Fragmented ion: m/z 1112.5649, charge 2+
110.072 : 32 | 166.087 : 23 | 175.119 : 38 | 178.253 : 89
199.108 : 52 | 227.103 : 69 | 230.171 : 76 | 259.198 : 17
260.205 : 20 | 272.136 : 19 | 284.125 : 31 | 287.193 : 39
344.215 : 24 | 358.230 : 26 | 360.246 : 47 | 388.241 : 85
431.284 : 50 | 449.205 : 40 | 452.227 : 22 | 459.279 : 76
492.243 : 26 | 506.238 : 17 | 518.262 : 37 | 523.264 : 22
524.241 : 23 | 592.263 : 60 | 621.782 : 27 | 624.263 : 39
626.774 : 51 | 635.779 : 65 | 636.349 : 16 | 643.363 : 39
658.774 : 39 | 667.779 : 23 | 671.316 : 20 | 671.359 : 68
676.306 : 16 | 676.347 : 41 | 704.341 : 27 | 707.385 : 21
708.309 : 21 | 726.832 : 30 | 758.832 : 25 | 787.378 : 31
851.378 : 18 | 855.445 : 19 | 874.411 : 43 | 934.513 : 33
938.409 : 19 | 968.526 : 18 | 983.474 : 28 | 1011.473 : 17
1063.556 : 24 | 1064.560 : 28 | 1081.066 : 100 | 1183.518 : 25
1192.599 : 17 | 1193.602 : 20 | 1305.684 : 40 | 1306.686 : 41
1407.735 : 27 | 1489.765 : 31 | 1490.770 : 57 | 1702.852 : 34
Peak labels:
175.119,y1 +R
452.227,y3 +YN
523.264,y4 +A
636.349,y5 +L
707.385,y6 +A
934.513,y8 +NL
1063.556,y9 +E
1192.599,y10 +E
1305.684,y11 +I
287.193,b1 +[TMT6plex]-G
388.241,b2 +T
459.279,b3 +A
671.359,b5 +PD
272.136,y2-NH3
506.238,y4-NH3
1489.765,y13-CH4SO
855.445,b7-CH4SO
968.526,b8-CH4SO
259.198,a1
360.246,a2
431.284,a3
643.363,a5
284.125,int. APD
230.171,intact tag
1064.560,y9 13C
1193.602,y10 13C
1306.686,y11 13C
Peptide matches: {"[TMT6plex]-GTAPDM[Oxidation]TIEENLALAYNR": "very high"}
Modified residues: a TMT 6/10/11-plex tag on the N-terminus and oxidation on M6 | Chemical formula: C92[13C]4H155N24[15N]O33S | Calculated mass: 2223.1044 Da | Precursor error: +4.9 ppm | Cleavages seen: 13 of 17 | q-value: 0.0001

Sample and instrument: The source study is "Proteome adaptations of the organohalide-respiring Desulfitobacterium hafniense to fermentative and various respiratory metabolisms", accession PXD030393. organism=Desulfitobacterium hafniense DCB-2. Experimental condition: strain: DCB-2; material: cells; extract: OFF-Gel peptide fraction; fraction: 01. Peptides were produced with trypsin as the protease. Mass spectrometer: Orbitrap Fusion Lumos. Fragmentation method: HCD.